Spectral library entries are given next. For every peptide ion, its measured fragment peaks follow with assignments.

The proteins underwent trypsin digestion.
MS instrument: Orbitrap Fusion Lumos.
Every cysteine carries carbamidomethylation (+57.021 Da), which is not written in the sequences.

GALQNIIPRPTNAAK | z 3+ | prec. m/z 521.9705
131.1142	42	?
136.0756	39	?
147.1123	117	y1
157.1330	51	internal-AL-CO
185.1281	51	internal-AL
200.1389	113	y2-H2O
201.1233	30	y2-NH3
218.1495	53	y2
228.1339	102	internal-NI
231.1125	33	?
232.1404	31	?
234.1235	50	?
242.1496	147	b3
243.1081	58	internal-QN
262.1180	35	?
311.1713	44	?
320.1239	46	?
339.1665	70	?
356.1926	116	internal-LQN
364.2344	62	?
369.2244	32	?
375.2029	40	?
407.2302	32	?
516.3109	50	?
588.2621	41	?
598.3513	40	?
601.3304	42	y6
637.3411	79	internal-PRPTNA
644.8593	36	?
652.8750	55	y12-H2O^2
679.3798	35	?
680.3497	301	?
687.3325	58	?
703.3821	35	?
708.3768	100	?
726.3869	52	?
750.4218	38	?
759.3679	69	?
766.4075	80	?
767.3883	66	?
799.3954	43	?
817.4093	101	?
821.4620	50	?
837.4564	119	y8-NH3
854.4833	999	y8
858.4393	35	?
930.4022	32	?
949.5569	43	y9-H2O
960.4949	51	?
967.5671	483	y9
977.5548	55	?
1024.4919	54	?
1048.5898	60	?
1080.6509	235	y10
1088.5847	34	?
1090.6296	49	?
1176.6553	37	?
1177.6583	63	y11-NH3
1194.6902	618	y11
1304.7456	76	y12-H2O
1305.7401	559	?
1322.7539	336	y12
1353.6970	79	?
1435.8466	103	y13
Confidence: 0.99

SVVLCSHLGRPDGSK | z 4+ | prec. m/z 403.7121
136.0669	217	?
147.1128	279	y1
157.0128	85	?
159.1128	999	a2
175.1189	232	?
178.0639	53	?
184.0714	146	?
185.1646	293	internal-VL-CO
187.1076	178	b2
193.0970	222	?
199.1074	42	?
213.1596	60	internal-VL
223.1550	45	internal-HL-CO
225.0982	157	internal-SH
227.1026	56	?
229.1004	110	?
233.0923	132	?
251.1504	46	internal-HL
288.2029	180	?
290.1134	769	?
291.1655	137	y3
367.1175	86	internal-CSH-H2O
369.1536	191	?
385.1277	113	internal-CSH
401.2869	74	?
426.2096	59	internal-GRPD
470.2165	56	?
495.2550	54	?
498.2123	70	internal-LCSH
503.2445	98	y5
529.3442	204	?
539.2924	74	?
588.2744	90	?
589.3269	86	?
593.2964	51	?
598.2820	56	y11-H2O^2
609.3311	42	?
626.3601	101	?
637.3265	47	?
643.3854	236	?
675.3552	58	?
676.3468	54	?
698.3561	56	y7-H2O
699.3479	54	?
701.3571	130	?
711.3331	43	?
716.3654	663	y7
763.3796	67	?
811.4377	52	y8-H2O
812.4304	54	y8-NH3
829.4510	565	y8
838.4099	84	?
923.4030	51	?
948.4962	63	y9-H2O
966.5081	543	y9
1036.4985	50	?
1036.5271	62	?
1053.5381	466	y10
1085.4844	129	?
1178.5304	42	?
1196.5516	194	y11-NH3
1198.5562	55	?
1213.5704	813	y11
1326.6550	334	y12
Confidence: 0.99

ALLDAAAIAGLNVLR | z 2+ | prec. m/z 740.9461
157.1336	149	a2
175.1193	114	y1
183.1495	19	?
185.1288	189	b2
187.0715	22	internal-DA
199.1809	30	internal-LL-CO
201.1237	30	internal-LD-CO
211.1445	36	?
214.1189	48	internal-NV
227.1757	26	internal-LL
229.1186	69	internal-LD
256.1661	49	internal-AAI
258.1086	110	internal-DAA
271.1770	20	y2-NH3
285.1562	40	internal-GLN
288.2035	33	y2
298.2133	29	b3
300.1565	92	internal-LDA
325.1881	19	?
326.1726	22	?
327.2040	57	internal-LNV
329.1464	127	internal-DAAA
342.2033	51	internal-LLD
353.1829	27	?
371.1937	112	internal-LDAA
384.2266	25	internal-GLNV
387.2724	18	y3
396.2261	19	?
397.2091	28	?
398.2408	31	?
400.1832	53	?
413.2404	70	b4
424.2210	36	?
439.2562	51	?
440.2855	19	internal-LNVL
442.2308	124	?
455.2632	29	?
456.2823	20	a5
466.2687	23	b5-H2O
484.2822	81	b5
495.2588	18	?
501.3156	59	y4
510.2935	44	?
513.2677	111	?
537.3038	23	b6-H2O
555.3148	70	b6
581.3305	21	?
614.3998	43	y5
626.3513	80	b7
654.3943	19	y6-NH3
671.4215	448	y6
725.4305	38	y7-NH3
855.5425	525	y8
926.5804	651	y9
997.6174	569	y10
1068.6550	295	y11
1183.6797	441	y12
1193.6555	18	?
1236.6641	22	?
1277.7512	38	?
1296.7667	142	y13
1435.8181	33	?
1461.8344	38	?
1479.8524	999	?
Confidence: 0.99

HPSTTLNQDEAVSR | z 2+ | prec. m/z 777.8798
147.1125	34	?
175.1186	217	y1
185.0918	50	internal-PS
215.1385	46	internal-TL
234.1429	28	?
235.1187	999	b2
244.1651	87	?
245.1237	28	y2-NH3
262.1500	33	y2
268.1292	39	?
271.1769	35	?
274.1294	146	?
286.1319	60	?
293.1125	112	?
298.1766	26	?
304.1396	34	b3-H2O
308.1035	29	?
315.1769	40	?
322.1489	26	b3
354.2131	29	?
355.1974	51	?
358.1414	29	?
361.2187	25	y3
363.1891	38	?
369.1757	47	?
406.1954	39	?
419.1603	26	?
432.2568	125	y4
446.2713	117	?
464.2351	63	?
465.2120	77	?
472.1855	30	?
472.2751	29	?
482.2561	25	?
543.2902	37	y5-H2O
561.2985	293	y5
564.2802	42	?
650.3113	35	?
676.3273	84	y6
678.3555	25	?
709.3545	30	y13^2
713.3948	143	?
742.3672	32	?
750.8555	29	?
759.3844	80	?
759.8715	40	?
760.3708	145	?
787.3616	28	y7-NH3
804.3821	134	y7
901.3986	55	y8-NH3
918.4288	265	y8
1031.5085	200	y9
1105.4910	25	b10-H2O
1132.5565	236	y10
1215.5923	47	y11-H2O
1233.6038	363	y11
1276.6095	34	?
1285.6357	31	?
1302.6312	472	y12-H2O
1320.6360	501	y12
1330.6411	26	?
1399.6802	93	y13-H2O
1417.6886	513	y13
1536.7358	433	?
Confidence: 0.99